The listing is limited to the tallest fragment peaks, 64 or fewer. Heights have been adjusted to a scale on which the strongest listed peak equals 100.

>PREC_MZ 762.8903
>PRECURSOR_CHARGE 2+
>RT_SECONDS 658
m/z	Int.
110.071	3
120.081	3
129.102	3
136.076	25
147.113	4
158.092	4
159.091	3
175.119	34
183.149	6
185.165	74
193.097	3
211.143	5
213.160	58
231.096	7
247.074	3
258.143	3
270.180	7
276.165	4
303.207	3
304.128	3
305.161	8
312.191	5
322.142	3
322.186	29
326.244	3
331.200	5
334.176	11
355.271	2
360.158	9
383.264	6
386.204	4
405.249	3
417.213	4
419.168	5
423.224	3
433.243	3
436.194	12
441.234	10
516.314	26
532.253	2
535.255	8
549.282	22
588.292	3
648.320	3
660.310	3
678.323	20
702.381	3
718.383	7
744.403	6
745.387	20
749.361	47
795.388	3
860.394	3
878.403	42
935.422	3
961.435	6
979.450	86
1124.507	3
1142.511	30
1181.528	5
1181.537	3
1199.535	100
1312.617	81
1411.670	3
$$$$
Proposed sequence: IVLGYTEAELC[Carbamidomethyl]TR
Posterior probability: 99%
Competing matches: none
Precursor error: +0.4 ppm | Backbone bonds with an ion: 11 of 12 | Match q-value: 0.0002 | Measured neutral mass: 1523.766 Da
Peaks accounted for: 136.08 = Imm-Y | 158.09 = y1-NH3 | 175.12 = y1 | 185.17 = a2 | 213.16 = b2 | 231.10 = internal-TE | 270.18 = internal-VLG | 276.17 = y2 | 304.13 = internal-GYT-H2O | 322.14 = internal-GYT | 326.24 = b3 | 334.18 = internal-LGY | 355.27 = a4 | 383.26 = b4 | 419.17 = y3-NH3 | 433.24 = internal-VLGY | 436.19 = y3 | 532.25 = y4-NH3 | 549.28 = y4 | 660.31 = y5-H2O | 678.32 = y5 | 749.36 = y6 | 860.39 = y7-H2O | 878.40 = y7 | 961.44 = y8-H2O | 979.45 = y8 | 1124.51 = y9-H2O | 1142.51 = y9 | 1181.53 = y10-H2O | 1199.54 = y10 | 1312.62 = y11

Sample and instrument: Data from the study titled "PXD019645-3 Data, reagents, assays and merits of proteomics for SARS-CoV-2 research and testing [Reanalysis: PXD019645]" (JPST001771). The proteins had been digested by trypsin. Source instrument: Orbitrap Fusion Lumos.